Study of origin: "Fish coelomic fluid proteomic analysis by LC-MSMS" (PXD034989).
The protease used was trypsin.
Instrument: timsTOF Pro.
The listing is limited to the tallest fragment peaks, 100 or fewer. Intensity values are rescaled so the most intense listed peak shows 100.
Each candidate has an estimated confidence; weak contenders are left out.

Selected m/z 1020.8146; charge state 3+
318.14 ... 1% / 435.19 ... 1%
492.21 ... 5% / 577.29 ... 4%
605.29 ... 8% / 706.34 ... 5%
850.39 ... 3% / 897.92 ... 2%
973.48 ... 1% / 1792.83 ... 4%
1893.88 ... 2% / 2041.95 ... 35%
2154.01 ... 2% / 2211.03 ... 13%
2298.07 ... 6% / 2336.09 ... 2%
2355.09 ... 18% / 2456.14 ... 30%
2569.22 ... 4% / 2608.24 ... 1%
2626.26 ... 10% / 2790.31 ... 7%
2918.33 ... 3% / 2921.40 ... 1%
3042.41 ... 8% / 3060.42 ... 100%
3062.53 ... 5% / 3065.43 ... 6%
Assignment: AAEYGITGSGIFTPWDSLIHHDTEGNSGK
ID confidence: highly likely
Calculated mass: 3059.4261 Da | Mass error: -1.3 ppm | Cleavages seen: 10 of 28 | Precursor neutral mass: 3059.422 Da | Residues the ladder does not order: E3-Y4, I11-F12, P14-K29
Identified fragments: 1792.83 -> y16+, 1893.88 -> y17+ +T, 2154.01 -> y19+ +IF, 2211.03 -> y20+ +G, 2298.07 -> y21+ +S, 2355.09 -> y22+ +G, 2456.14 -> y23+ +T, 2569.22 -> y24+ +I, 2626.26 -> y25+ +G, 2918.33 -> y27+ +EY, 435.19 -> b4+, 492.21 -> b5+ +G, 605.29 -> b6+ +I, 706.34 -> b7+ +T, 850.39 -> b9+ +GS, 2608.24 -> y25-H2O+, 577.29 -> a6+, 3060.42 -> p+